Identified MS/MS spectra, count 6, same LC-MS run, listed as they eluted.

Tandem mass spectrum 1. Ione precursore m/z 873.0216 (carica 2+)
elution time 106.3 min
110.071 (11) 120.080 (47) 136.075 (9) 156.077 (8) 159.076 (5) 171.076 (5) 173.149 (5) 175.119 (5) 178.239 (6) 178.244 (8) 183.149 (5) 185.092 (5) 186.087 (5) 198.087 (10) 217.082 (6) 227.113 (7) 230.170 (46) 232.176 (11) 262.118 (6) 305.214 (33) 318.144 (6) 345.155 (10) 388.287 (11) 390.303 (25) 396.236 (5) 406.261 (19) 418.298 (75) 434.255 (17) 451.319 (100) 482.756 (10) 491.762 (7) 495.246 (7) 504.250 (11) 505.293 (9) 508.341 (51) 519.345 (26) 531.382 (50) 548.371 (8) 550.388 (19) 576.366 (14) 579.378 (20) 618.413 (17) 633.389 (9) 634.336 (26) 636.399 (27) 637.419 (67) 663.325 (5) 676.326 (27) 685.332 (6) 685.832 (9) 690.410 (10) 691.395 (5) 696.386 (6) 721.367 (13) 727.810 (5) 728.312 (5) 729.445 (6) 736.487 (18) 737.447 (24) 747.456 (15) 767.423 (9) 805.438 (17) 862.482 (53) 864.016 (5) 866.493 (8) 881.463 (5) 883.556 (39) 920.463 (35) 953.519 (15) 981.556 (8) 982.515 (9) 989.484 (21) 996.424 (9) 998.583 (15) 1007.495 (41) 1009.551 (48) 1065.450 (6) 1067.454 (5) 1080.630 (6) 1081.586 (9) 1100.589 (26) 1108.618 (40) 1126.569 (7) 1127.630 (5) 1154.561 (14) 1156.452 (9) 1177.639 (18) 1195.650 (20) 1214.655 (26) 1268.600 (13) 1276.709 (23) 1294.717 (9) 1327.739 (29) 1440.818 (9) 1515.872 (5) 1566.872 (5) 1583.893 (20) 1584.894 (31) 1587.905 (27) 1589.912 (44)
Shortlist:
* (+304.21)-LLSEDFVSVK(+304.21) - 99%
Monoisotopic mass: 1744.0268 Da
Precursor mass error: +1.1 ppm
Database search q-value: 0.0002
Precursor neutral mass: 1744.029 Da
Order not fixed by the main ion series: none
Assigned peaks:
m/z 120.080: immonium F
m/z 217.082: internal SE
m/z 305.214: intact tag
m/z 390.303: a1
m/z 418.298: b1
m/z 451.319: y1
m/z 531.382: b2
m/z 550.388: y2
m/z 618.413: b3
m/z 637.419: y3
m/z 729.445: b4-H2O
m/z 736.487: y4
m/z 747.456: b4
m/z 862.482: b5
m/z 864.016: prec-H2O 2+
m/z 883.556: y5
m/z 981.556: y6-NH3
m/z 998.583: y6
m/z 1009.551: b6
m/z 1080.630: a7
m/z 1108.618: b7
m/z 1127.630: y7
m/z 1177.639: b8-H2O
m/z 1195.650: b8
m/z 1214.655: y8
m/z 1276.709: b9-H2O
m/z 1294.717: b9
m/z 1327.739: y9

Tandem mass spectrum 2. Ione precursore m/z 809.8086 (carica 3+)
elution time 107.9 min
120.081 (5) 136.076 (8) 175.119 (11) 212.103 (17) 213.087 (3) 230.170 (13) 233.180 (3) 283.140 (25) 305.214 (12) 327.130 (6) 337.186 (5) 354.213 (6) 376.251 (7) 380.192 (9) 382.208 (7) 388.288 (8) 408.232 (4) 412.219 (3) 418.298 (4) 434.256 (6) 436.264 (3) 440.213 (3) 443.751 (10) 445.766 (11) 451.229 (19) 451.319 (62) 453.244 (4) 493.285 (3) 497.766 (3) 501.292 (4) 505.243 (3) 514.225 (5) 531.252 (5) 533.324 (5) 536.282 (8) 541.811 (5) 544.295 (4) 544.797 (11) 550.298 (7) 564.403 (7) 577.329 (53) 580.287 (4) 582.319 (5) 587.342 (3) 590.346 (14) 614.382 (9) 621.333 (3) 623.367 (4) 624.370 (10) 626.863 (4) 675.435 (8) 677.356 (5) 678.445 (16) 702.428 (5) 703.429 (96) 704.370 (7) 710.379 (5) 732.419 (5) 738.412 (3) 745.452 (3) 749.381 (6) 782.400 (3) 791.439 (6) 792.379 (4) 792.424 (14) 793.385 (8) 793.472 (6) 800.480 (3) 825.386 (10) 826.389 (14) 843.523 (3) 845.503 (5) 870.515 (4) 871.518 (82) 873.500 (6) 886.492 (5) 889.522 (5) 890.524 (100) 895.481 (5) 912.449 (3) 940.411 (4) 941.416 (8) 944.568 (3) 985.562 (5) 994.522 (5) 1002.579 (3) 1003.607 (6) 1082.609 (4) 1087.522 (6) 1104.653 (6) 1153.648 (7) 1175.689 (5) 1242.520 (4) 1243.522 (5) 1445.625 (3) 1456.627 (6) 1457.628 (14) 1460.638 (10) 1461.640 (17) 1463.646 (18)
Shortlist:
* (+304.21)-EVGIPAPNAVATLPDNIK(+304.21) - 99%
Monoisotopic mass: 2426.4030 Da
Precursor mass error: +0.4 ppm
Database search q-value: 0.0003
Precursor neutral mass: 2426.404 Da
Order not fixed by the main ion series: P7-N8
Assigned peaks:
m/z 212.103: internal PN
m/z 213.087: internal PD
m/z 283.140: internal APN
m/z 305.214: intact tag
m/z 327.130: internal PDN
m/z 380.192: internal PAPN
m/z 382.208: internal PNAV
m/z 434.256: b1
m/z 440.213: internal LPDN
m/z 445.766: y5 2+
m/z 451.229: internal PAPNA
m/z 451.319: y1
m/z 453.244: internal PNAVA
m/z 533.324: b2
m/z 550.298: internal PAPNAV
m/z 564.403: y2
m/z 590.346: b3
m/z 675.435: a4
m/z 678.445: y3
m/z 703.429: b4
m/z 793.472: y4
m/z 800.480: b5
m/z 843.523: a6
m/z 871.518: b6
m/z 873.500: y5-NH3
m/z 890.524: y5
m/z 1003.607: y6
m/z 1082.609: b8
m/z 1104.653: y7
m/z 1153.648: b9
m/z 1175.689: y8
Further peaks fit a co-eluting peptide: (+304.21)-AWDDFFPGSDR [z=2] - y1 175.119, y5 531.252, b3 677.356, b4 792.379, y7 825.386, y8 940.411

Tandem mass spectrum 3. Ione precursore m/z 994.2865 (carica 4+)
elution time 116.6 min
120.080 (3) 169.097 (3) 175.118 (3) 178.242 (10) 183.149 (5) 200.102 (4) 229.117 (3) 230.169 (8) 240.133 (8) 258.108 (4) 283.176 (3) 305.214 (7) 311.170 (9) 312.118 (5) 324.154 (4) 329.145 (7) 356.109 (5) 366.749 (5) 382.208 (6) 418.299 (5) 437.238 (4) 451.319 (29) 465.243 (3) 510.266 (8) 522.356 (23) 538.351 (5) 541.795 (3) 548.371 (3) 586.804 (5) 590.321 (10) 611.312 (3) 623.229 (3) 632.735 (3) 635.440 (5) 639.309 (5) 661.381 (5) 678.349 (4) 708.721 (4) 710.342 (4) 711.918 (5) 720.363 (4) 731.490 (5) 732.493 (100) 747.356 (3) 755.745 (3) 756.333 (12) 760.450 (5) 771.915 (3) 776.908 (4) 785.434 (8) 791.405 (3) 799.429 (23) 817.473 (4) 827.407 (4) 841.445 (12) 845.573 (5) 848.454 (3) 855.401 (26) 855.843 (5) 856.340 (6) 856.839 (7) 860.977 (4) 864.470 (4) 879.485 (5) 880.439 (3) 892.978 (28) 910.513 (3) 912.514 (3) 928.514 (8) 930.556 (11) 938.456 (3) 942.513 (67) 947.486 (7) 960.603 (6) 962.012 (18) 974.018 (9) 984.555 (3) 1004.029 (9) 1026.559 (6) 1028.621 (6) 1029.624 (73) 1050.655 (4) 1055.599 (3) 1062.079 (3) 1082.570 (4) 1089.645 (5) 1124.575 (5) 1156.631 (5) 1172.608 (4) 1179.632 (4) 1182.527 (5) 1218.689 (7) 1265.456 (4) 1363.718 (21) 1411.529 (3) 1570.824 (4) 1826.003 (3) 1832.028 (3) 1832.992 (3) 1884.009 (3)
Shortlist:
* (+304.21)-IQDVGLVPM(+15.99)GGVM(+15.99)SGAVPAAAAQEAVEEDIPIAK(+304.21) - 90%
Monoisotopic mass: 3973.1037 Da
Precursor mass error: +3.3 ppm
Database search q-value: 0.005
Precursor neutral mass: 3973.117 Da
Order not fixed by the main ion series: Q2-D3, P8-V26
Assigned peaks:
m/z 240.133: internal PAA
m/z 305.214: intact tag
m/z 311.170: internal PAAA
m/z 329.145: internal AQE
m/z 366.749: y4 2+
m/z 382.208: internal PAAAA
m/z 418.299: b1
m/z 451.319: y1
m/z 510.266: internal PAAAAQ
m/z 522.356: y2
m/z 635.440: y3
m/z 661.381: b3
m/z 732.493: y4
m/z 760.450: b4
m/z 817.473: b5
m/z 845.573: y5
m/z 930.556: b6
m/z 960.603: y6
m/z 1029.624: b7
m/z 1089.645: y7
m/z 1218.689: y8
m/z 1884.009: b17-CH4SO

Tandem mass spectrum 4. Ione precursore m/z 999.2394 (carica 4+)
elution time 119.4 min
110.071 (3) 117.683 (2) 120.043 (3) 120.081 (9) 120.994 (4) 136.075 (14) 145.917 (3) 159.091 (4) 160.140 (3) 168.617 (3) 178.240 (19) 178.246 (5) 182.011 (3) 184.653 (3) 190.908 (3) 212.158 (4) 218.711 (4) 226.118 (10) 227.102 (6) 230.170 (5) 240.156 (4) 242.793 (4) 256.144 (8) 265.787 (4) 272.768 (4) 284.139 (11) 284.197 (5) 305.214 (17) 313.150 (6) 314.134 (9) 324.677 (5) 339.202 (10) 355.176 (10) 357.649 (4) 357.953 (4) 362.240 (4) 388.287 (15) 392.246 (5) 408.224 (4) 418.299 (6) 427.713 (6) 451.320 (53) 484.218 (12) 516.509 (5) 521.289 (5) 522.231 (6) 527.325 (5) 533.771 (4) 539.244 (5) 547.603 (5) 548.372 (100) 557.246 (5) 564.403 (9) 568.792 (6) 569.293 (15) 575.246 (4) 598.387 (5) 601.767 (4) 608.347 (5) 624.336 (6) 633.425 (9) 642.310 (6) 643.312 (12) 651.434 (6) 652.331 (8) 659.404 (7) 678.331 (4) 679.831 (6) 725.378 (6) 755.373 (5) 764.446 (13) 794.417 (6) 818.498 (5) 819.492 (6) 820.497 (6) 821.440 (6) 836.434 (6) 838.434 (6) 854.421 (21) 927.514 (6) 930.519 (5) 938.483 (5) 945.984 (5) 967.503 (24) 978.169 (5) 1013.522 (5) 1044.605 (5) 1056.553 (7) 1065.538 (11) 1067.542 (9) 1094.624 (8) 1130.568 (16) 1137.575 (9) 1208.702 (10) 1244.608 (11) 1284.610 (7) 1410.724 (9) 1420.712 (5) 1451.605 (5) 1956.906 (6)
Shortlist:
* (+304.21)-SEGFELYNNSTQNGSPESPQLPWAEYSEPK(+304.21) - 90%
Monoisotopic mass: 3992.9202 Da
Precursor mass error: +2.1 ppm
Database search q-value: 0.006
Precursor neutral mass: 3992.928 Da
Order not fixed by the main ion series: G3-F4, N9-L21, P22-A24, S27-E28
Assigned peaks:
m/z 120.081: immonium F
m/z 136.075: immonium Y
m/z 159.091: immonium W
m/z 305.214: intact tag
m/z 313.150: internal SPQ
m/z 314.134: internal SPE
m/z 339.202: internal PQL
m/z 355.176: internal PWA
m/z 392.246: b1
m/z 451.320: y1
m/z 484.218: internal PWAE
m/z 521.289: b2
m/z 539.244: internal PESPQ
m/z 548.372: y2
m/z 652.331: internal PESPQL
m/z 659.404: y3-H2O
m/z 725.378: b4
m/z 764.446: y4
m/z 854.421: b5
m/z 927.514: y5
m/z 967.503: b6
m/z 1056.553: y6
m/z 1130.568: b7
m/z 1244.608: b8
m/z 1410.724: y9

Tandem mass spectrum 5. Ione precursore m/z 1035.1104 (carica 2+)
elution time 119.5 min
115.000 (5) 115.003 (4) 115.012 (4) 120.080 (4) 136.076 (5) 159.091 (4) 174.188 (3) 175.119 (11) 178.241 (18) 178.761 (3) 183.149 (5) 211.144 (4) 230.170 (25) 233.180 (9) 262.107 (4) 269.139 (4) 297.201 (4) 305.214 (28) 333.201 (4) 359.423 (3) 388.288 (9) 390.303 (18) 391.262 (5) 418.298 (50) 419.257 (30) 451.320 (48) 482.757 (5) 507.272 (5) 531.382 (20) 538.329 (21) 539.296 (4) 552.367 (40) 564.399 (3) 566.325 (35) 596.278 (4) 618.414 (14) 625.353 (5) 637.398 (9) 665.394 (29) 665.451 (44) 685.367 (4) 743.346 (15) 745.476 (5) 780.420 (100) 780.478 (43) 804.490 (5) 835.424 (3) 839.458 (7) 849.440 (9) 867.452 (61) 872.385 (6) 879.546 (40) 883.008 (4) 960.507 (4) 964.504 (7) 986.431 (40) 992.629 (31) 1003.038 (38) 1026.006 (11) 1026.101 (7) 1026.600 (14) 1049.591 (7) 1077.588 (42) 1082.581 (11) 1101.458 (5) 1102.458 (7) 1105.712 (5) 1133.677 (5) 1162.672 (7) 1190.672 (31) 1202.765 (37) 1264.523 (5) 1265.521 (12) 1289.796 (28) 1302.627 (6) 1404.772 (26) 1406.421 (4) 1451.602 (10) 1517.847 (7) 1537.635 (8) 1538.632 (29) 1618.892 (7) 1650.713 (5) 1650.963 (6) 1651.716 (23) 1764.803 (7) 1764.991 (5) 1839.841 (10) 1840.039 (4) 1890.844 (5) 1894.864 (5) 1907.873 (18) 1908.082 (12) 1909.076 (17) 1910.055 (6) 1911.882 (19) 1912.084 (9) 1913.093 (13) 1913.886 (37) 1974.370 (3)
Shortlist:
* (+304.21)-NFVDSPIIVDITK(+304.21) - 99%
Monoisotopic mass: 2068.2065 Da
Precursor mass error: -0.1 ppm
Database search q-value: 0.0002
Precursor neutral mass: 2068.206 Da
Order not fixed by the main ion series: none
Assigned peaks:
m/z 120.080: immonium F
m/z 183.149: internal PI-CO
m/z 211.144: internal PI
m/z 305.214: intact tag
m/z 391.262: a1
m/z 419.257: b1
m/z 451.320: y1
m/z 538.329: a2
m/z 552.367: y2
m/z 566.325: b2
m/z 637.398: a3
m/z 665.394: b3
m/z 665.451: y3
m/z 780.420: b4
m/z 780.478: y4
m/z 839.458: a5
m/z 849.440: b5-H2O
m/z 867.452: b5
m/z 879.546: y5
m/z 964.504: b6
m/z 992.629: y6
m/z 1026.101: prec-H2O 2+
m/z 1026.600: prec-NH3 2+
m/z 1049.591: a7
m/z 1077.588: b7
m/z 1105.712: y7
m/z 1162.672: a8
m/z 1190.672: b8
m/z 1202.765: y8
m/z 1289.796: y9
m/z 1404.772: b10
m/z 1517.847: b11
m/z 1618.892: b12
m/z 1650.963: y12

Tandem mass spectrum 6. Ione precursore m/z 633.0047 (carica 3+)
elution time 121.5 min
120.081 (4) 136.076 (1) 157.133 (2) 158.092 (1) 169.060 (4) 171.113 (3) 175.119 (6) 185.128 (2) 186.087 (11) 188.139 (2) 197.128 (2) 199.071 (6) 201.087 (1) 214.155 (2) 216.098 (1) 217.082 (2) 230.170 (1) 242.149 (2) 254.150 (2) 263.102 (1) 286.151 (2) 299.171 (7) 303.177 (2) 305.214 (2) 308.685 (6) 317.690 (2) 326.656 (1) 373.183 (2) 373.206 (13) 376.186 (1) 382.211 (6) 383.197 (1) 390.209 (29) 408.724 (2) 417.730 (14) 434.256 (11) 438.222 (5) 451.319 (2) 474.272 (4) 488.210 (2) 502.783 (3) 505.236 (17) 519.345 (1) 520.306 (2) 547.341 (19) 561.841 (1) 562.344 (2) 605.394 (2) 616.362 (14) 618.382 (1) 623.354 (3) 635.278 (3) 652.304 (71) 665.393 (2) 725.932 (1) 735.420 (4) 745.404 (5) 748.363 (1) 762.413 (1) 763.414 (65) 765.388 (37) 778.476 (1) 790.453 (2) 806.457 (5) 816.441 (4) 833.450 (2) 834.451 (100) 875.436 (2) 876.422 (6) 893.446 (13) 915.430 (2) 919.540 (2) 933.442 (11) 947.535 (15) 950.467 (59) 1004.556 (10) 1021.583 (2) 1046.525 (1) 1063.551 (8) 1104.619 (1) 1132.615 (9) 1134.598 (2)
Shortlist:
* (+304.21)-ELSEALGQIFDSQR - 99%
Monoisotopic mass: 1895.9913 Da
Precursor mass error: +0.5 ppm
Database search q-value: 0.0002
Precursor neutral mass: 1895.992 Da
Order not fixed by the main ion series: S3-E4
Assigned peaks:
m/z 120.081: immonium F
m/z 157.133: internal AL-CO
m/z 158.092: y1-NH3
m/z 171.113: internal LG
m/z 175.119: y1
m/z 185.128: internal AL
m/z 186.087: internal GQ
m/z 199.071: internal SE-H2O
m/z 201.087: internal EA
m/z 214.155: internal QI-CO
m/z 216.098: internal SQ
m/z 217.082: internal SE
m/z 242.149: internal QI
m/z 263.102: internal FD
m/z 286.151: y2-NH3
m/z 299.171: internal LGQ
m/z 303.177: y2
m/z 305.214: intact tag
m/z 326.656: y5 2+
m/z 373.183: y3-NH3
m/z 376.186: internal IFD
m/z 383.197: y6 2+
m/z 390.209: y3
m/z 434.256: b1
m/z 438.222: y7-H2O 2+
m/z 488.210: y4-NH3
m/z 505.236: y4
m/z 519.345: a2
m/z 547.341: b2
m/z 616.362: b3-H2O
m/z 635.278: y5-NH3
m/z 652.304: y5
m/z 735.420: a4
m/z 745.404: b4-H2O
m/z 748.363: y6-NH3
m/z 763.414: b4
m/z 765.388: y6
m/z 806.457: a5
m/z 816.441: b5-H2O
m/z 834.451: b5
m/z 875.436: y7-H2O
m/z 876.422: y7-NH3
m/z 893.446: y7
m/z 919.540: a6
m/z 933.442: y8-NH3
m/z 947.535: b6
m/z 950.467: y8
m/z 1004.556: b7
m/z 1046.525: y9-NH3
m/z 1063.551: y9
m/z 1104.619: a8
m/z 1132.615: b8
m/z 1134.598: y10

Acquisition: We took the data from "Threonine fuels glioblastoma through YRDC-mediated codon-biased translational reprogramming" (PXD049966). The biological source of the sample is Homo sapiens. Cleaved with trypsin. Instrument: Orbitrap Fusion Lumos; fragmentation: HCD.